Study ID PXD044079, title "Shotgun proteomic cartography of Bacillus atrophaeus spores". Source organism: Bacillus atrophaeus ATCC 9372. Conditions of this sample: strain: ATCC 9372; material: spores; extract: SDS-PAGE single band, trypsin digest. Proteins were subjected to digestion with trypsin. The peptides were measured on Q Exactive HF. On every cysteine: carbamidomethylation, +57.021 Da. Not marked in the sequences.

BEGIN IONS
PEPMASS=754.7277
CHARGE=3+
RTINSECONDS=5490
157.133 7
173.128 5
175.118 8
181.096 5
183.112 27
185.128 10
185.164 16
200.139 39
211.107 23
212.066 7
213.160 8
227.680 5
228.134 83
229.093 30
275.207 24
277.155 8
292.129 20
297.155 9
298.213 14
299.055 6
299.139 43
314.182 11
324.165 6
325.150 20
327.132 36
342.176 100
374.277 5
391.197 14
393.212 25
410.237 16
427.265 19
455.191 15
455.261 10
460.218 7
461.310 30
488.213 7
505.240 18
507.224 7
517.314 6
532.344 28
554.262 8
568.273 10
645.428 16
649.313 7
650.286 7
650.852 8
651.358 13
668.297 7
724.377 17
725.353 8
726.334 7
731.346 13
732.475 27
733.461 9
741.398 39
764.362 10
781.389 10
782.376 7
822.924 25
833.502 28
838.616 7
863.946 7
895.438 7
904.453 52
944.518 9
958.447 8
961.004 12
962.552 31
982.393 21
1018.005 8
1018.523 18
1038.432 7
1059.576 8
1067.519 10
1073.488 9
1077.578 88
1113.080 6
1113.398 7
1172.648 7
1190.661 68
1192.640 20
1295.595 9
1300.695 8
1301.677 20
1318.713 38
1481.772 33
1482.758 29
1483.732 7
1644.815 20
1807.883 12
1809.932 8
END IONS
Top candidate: INNIYYYQLDETSLASVKK
Probability correct: 0.99
Modifications: none | Chemical formula: C103H160N24O33 | Mass error: +1.5 ppm | Explained intensity: 73% | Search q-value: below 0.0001 | Source protein: Polyisoprenyl-teichoic acid--peptidoglycan teichoic acid transferase TagU (tagU, A0ABM5M1T4) | Location: 280-298 | Taxon: Bacillus atrophaeus | Neutral mass: 2261.161 Da | Order taken from the database: I1-N2
Fragment assignments:
275.207: y2
374.277: y3
461.310: y4
532.344: y5
645.428: y6
732.475: y7
833.502: y8
962.552: y9
1077.578: y10
1190.661: y11
1318.713: y12
1481.772: y13
741.398: y13++
1644.815: y14
822.924: y14++
1807.883: y15
904.453: y15++
961.004: y16++
1018.005: y17++
228.134: b2
342.176: b3
455.261: b4
781.389: b6
1059.576: y10-H2O
1172.648: y11-H2O
1300.695: y12-H2O
1301.677: y12-NH3
650.852: y12-H2O++
651.358: y12-NH3++
895.438: y15-H2O++
211.107: b2-NH3
324.165: b3-H2O
325.150: b3-NH3
764.362: b6-NH3
200.139: a2
314.182: a3
427.265: a4
157.133: internal LA-CO
185.128: internal LA
229.093: internal NN
277.155: internal IY
292.129: internal YQ
299.139: internal YY-CO
327.132: internal YY
391.197: internal NIY
455.191: internal YYQ
505.240: internal NNIY
554.262: internal NIYY
568.273: internal YYQL